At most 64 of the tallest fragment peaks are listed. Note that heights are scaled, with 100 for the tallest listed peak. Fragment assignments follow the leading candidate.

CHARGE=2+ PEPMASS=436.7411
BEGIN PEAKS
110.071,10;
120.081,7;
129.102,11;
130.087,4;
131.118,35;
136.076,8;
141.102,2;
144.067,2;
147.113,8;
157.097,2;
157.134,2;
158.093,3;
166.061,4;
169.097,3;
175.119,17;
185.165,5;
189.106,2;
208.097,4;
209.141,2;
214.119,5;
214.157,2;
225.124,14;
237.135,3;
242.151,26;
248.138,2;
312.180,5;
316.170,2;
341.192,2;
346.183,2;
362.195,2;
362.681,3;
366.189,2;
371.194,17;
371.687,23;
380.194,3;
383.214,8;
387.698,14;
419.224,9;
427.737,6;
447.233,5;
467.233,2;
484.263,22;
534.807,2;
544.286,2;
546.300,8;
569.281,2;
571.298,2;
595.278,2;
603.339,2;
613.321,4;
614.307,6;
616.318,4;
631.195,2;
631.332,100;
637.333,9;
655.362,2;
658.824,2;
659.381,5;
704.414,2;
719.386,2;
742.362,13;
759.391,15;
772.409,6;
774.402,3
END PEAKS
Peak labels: 175.119 y1 +R, 312.180 y2 +H, 383.214 y3 +A, 484.263 y4 +T, 631.332 y5 +F, 316.170 y5++, 759.391 y6 +Q, 242.151 b2 +LQ, 158.093 y1-NH3, 366.189 y3-NH3, 467.233 y4-NH3, 613.321 y5-H2O, 614.307 y5-NH3, 742.362 y6-NH3, 371.194 y6-H2O++, 371.687 y6-NH3++, 225.124 b2-NH3, 214.157 a2, 427.737 parent-H2O++, 110.071 Imm-H, 120.081 Imm-F
First choice: LQFTAHR, confident
Molecular formula: C39H61N13O10; Intensity explained: 61%; Bonds covered: 6 of 6; Protein: ADP-ribosylation factor GTPase-activating protein 1 (Arfgap1, Q9EPJ9); Taxon: Mus musculus; Measured neutral mass: 871.468 Da; Specificity: one end was not made by the enzyme

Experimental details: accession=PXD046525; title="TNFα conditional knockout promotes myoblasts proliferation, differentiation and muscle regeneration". Sample source (organism): Mus musculus. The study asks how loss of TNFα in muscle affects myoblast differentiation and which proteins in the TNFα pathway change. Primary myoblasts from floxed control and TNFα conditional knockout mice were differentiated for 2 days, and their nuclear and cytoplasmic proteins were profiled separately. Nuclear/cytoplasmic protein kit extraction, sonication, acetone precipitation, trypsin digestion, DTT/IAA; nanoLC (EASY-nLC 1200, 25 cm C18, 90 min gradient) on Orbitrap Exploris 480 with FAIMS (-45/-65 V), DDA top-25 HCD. For digestion, trypsin was used. Fragmentation by HCD; spectra measured on Orbitrap Exploris 480.